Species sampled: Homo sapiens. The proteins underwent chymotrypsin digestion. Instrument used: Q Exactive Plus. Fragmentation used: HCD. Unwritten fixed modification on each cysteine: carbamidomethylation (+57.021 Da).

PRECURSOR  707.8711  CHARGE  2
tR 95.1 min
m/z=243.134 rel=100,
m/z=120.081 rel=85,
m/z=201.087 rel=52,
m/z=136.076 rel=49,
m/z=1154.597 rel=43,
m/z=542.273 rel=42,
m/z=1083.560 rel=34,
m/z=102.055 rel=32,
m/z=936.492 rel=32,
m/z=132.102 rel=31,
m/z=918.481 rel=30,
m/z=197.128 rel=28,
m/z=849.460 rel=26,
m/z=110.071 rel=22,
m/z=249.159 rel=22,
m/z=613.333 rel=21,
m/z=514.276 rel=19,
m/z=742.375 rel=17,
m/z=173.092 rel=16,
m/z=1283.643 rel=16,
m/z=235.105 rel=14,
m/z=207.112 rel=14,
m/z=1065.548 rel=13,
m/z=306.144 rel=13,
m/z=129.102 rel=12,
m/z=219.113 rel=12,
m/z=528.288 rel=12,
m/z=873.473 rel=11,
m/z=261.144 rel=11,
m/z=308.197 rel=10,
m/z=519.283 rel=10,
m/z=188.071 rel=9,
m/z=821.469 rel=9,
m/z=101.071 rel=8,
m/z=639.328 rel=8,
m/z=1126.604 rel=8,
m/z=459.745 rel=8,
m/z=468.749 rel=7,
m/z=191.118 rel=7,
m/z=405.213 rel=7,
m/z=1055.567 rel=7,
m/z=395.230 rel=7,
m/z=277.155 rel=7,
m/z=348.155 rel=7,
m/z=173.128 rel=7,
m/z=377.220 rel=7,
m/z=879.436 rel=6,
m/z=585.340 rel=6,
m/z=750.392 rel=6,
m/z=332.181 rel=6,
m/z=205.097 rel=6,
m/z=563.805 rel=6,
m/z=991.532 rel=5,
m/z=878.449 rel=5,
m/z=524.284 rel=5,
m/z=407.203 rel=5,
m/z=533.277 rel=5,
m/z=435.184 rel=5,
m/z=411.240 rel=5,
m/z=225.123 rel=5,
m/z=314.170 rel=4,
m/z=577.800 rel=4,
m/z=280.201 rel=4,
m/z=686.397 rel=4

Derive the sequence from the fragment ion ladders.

Since the precursor at m/z 707.8711 has charge 2+, its neutral mass is 1413.728 Da.

y series, read from the C-terminus, starting from water plus a proton (19.018):
y1 132.102: +113.084 = L/I
y2 261.144: +129.042 = E
y3 332.181: +71.037 = A
y(n) 873.473: +541.292 = residues left unassigned
From the last y ion to the whole peptide (MH+): 541.26 = residues left unassigned

Start at 1.007 (a proton) and follow the b series from the N-terminus:
b2 277.155: +276.148 = possibly L/I + Y
b3 405.213: +128.058 = Q
b4 542.273: +137.060 = H
b5 639.328: +97.055 = P
b7 849.460: +210.132 = possibly L/I + P
b8 936.492: +87.032 = S
b9 1083.560: +147.068 = F
b10 1154.597: +71.037 = A
b11 1283.643: +129.046 = E
What remains between the final b ion and the whole peptide (MH+, less water)? 113.08 = L/I

Result: <gap 276.148>QHP<gap 210.132>SFAEL, incomplete where a mass is shown. Leu and Ile weigh the same, so both are written L.

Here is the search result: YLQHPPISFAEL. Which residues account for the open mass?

YL weighs 276.147, for the gap of 276.148.
PI weighs 210.137, for the gap of 210.132.
Calculated mass 1413.729 Da; observed 1413.728 Da.

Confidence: 99%
Assignments:
101.071: Q immonium
102.055: E immonium
110.071: H immonium
120.081: F immonium
132.102: y1
136.076: Y immonium
173.092: int AE-CO
191.118: int FA-CO
201.087: int AE
207.112: int SF-CO
219.113: int FA
235.105: int SF
243.134: y2-H2O
249.159: a2
261.144: y2
277.155: b2
306.144: int SFA
308.197: int PPI
314.170: y3-H2O
332.181: y3
348.155: int FAE
377.220: a3
395.230: int PPIS
405.213: b3
435.184: int SFAE
459.745: b8-H2O++
468.749: b8++
514.276: a4
533.277: b9-H2O++
542.273: b4
577.800: b10++
613.333: int PPISFA
639.328: b5
821.469: a7
849.460: b7
873.473: y8
918.481: b8-H2O
936.492: b8
1055.567: a9
1065.548: b9-H2O
1083.560: b9
1126.604: a10
1154.597: b10
1283.643: b11